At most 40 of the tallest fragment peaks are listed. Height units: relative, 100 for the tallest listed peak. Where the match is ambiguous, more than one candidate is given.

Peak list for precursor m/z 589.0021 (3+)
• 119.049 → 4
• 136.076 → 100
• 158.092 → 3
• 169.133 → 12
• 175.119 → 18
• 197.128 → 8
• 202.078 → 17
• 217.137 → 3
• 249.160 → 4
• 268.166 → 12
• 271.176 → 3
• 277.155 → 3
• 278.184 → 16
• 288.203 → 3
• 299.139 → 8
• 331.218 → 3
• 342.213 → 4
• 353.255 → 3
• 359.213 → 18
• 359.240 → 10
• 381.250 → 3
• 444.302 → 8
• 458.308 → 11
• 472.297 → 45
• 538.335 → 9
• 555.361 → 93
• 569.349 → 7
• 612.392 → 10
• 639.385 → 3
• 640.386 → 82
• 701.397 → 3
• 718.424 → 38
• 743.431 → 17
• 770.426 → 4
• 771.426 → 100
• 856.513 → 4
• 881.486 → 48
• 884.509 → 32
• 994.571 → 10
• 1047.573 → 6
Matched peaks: 175.119 = y_1 +R, 288.203 = y_2 +L, 359.240 = y_3 +A, 458.308 = y_4 +V, 555.361 = y_5 +P, 278.184 = y_5^2, 718.424 = y_6 +Y, 881.486 = y_7 +Y, 994.571 = y_8 +I, 359.213 = b_1 +(tmt)-E, 472.297 = b_2 +I, 569.349 = b_3 +P, 640.386 = b_4 +A, 771.426 = b_5 +M, 884.509 = b_6 +I, 1047.573 = b_7 +Y, 158.092 = y_1-NH3, 271.176 = y_2-NH3, 342.213 = y_3-NH3, 538.335 = y_5-NH3, 701.397 = y_6-NH3, 331.218 = a_1, 444.302 = a_2, 612.392 = a_4, 743.431 = a_5, 856.513 = a_6, 169.133 = int PV-CO, 197.128 = int PV, 249.160 = int IY-CO, 268.166 = int PVA, 277.155 = int IY, 381.250 = int PVAL, 136.076 = imm. Y
Peptide: (tmt)-EIPAMIYYPVALR (0.99)
PTMs: a TMT 6/10/11-plex tag on the N-terminus
Elemental formula: C81[13C]4H134N17[15N]O20S
Precursor mass error: -0.1 ppm
Matched intensity: 95%
Cleavages seen: 12 of 12
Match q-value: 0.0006
Observed mass: 1763.984 Da

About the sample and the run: The sample is from Chryseobacterium sp. P567. The sample: strain: WX1; material: cells; time: 24 h; medium: doxycycline degradation medium. Proteins were subjected to digestion with trypsin. MS instrument: Orbitrap Exploris 480 | fragmentation: HCD.